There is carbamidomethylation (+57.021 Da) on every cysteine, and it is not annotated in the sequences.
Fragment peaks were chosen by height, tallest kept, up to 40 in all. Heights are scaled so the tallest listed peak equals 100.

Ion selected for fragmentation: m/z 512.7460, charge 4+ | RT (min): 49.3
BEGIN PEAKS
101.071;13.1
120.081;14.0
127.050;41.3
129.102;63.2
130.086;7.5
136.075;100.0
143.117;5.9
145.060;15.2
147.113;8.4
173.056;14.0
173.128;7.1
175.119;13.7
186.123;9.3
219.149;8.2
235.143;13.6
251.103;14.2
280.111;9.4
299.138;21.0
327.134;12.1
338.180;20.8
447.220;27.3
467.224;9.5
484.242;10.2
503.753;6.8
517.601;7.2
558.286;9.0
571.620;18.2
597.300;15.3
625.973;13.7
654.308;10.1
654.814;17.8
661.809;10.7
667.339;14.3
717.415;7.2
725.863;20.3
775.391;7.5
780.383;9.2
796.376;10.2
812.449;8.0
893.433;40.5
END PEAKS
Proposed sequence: GDYYVKEDGKPESLEYR - high, 99%
Modifications: none
Theoretical neutral mass: 2046.9535 Da
Cleavages seen: 11 of 16
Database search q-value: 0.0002
Species: Marchantia polymorpha
Order not shown by the fragments: G1-D2, E7-K10, S13-L14
Peak labels: 136.075 = imm. Y | 145.060 = a2 | 173.056 = b2 | 175.119 = y1 | 186.123 = GK internal | 299.138 = YY-CO internal | 327.134 = YY internal | 338.180 = y2 | 447.220 = y7++ | 467.224 = y3 | 484.242 = y12+++ | 571.620 = y14+++ | 625.973 = y15+++ | 661.809 = y11++ | 667.339 = y5 | 725.863 = y12++ | 775.391 = y13++ | 796.376 = y6 | 893.433 = y7

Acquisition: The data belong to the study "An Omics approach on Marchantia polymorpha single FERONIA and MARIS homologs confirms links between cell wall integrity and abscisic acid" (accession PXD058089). The origin of the sample is Marchantia polymorpha. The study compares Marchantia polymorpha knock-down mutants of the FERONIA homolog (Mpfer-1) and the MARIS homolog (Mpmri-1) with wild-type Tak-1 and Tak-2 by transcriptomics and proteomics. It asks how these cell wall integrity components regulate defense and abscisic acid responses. Sample details: run type: fraction series; material: thallus with rhizoids; pooled conditions: Tak-1, Tak-2, Mpfer-1, Mpmri-1; extract: strong cation exchange fractionation; fraction: SCX fraction 7. The sample was digested using trypsin. For these measurements the instrument was Q Exactive Plus and fragmentation was done by HCD.